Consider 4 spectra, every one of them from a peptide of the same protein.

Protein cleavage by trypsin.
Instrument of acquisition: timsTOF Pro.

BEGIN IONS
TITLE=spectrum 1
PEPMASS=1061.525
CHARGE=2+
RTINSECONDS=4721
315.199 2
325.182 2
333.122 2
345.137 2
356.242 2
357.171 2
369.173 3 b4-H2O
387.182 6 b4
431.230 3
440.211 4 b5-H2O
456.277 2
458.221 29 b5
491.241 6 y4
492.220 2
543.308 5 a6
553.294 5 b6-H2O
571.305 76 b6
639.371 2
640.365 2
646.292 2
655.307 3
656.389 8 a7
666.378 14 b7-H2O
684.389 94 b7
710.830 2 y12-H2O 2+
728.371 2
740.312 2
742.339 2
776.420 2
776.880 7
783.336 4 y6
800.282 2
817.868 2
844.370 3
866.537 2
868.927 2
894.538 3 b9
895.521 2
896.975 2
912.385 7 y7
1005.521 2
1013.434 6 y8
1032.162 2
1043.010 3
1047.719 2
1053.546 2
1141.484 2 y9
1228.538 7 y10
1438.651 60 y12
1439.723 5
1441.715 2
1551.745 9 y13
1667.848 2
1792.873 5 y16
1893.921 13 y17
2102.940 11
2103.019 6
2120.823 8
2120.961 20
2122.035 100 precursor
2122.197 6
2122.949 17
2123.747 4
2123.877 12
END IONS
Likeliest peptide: DITGAIIPLSQTEEYC[Carbamidomethyl]GVR 0.99

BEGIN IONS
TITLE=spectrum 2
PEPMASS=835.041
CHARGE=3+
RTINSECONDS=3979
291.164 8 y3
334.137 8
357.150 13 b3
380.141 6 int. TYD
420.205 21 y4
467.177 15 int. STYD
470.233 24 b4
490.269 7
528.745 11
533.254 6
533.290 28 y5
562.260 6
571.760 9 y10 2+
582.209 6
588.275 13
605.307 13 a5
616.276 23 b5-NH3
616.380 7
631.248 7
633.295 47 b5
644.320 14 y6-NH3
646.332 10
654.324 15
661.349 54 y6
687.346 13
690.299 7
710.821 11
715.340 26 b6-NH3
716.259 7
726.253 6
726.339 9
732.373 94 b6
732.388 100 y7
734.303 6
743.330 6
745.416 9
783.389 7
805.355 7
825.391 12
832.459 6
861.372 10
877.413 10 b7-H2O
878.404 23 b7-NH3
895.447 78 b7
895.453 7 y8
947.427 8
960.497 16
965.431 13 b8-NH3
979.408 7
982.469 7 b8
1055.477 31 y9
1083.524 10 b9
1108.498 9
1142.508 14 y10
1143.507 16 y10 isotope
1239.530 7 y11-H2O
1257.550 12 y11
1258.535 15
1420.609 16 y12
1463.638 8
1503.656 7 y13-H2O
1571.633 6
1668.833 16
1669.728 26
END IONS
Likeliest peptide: NQNLYVYSTYDSC[Carbamidomethyl]YAQIEGSK 0.99

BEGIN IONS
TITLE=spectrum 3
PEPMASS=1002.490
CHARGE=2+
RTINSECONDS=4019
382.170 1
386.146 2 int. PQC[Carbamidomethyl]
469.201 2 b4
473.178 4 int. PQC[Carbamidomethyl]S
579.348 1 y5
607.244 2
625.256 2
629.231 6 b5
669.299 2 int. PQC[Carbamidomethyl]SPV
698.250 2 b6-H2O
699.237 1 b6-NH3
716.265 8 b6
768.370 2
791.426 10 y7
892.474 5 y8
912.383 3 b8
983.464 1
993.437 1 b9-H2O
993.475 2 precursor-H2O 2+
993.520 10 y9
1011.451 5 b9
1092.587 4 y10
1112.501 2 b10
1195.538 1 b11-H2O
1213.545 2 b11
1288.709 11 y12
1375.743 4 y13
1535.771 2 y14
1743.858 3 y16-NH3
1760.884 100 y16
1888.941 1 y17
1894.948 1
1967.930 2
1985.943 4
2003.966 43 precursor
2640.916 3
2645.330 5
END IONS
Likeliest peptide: DQPQC[Carbamidomethyl]SPVVTTPDTAIFK 0.99

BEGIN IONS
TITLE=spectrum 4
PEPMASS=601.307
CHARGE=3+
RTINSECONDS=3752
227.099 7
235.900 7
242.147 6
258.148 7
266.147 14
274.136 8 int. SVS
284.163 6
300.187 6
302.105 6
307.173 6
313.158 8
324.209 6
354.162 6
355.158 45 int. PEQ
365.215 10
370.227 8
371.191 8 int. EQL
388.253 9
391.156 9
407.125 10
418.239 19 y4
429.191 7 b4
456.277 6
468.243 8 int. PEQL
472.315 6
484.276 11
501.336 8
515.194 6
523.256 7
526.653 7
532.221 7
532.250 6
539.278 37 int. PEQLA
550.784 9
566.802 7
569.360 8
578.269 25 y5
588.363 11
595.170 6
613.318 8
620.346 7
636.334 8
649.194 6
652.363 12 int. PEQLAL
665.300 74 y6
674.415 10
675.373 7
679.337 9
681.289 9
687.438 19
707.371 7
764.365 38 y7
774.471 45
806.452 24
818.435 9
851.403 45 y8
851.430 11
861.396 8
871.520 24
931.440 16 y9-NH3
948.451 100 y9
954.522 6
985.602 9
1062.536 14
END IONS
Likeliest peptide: TTPEQLALPSVSC[Carbamidomethyl]SVGR 0.99

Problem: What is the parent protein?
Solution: Zona pellucida sperm-binding protein 4-like (LOC116065541, A0A8D0A457, Sander lucioperca).

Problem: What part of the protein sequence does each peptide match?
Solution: TTPEQLALPSVSCSVGR (24-40), DITGAIIPLSQTEEYCGVR (57-75), NQNLYVYSTYDSCYAQIEGSK (81-101), DQPQCSPVVTTPDTAIFK (213-230).

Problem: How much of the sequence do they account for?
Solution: Sequence coverage: 75/549 residues, 14%.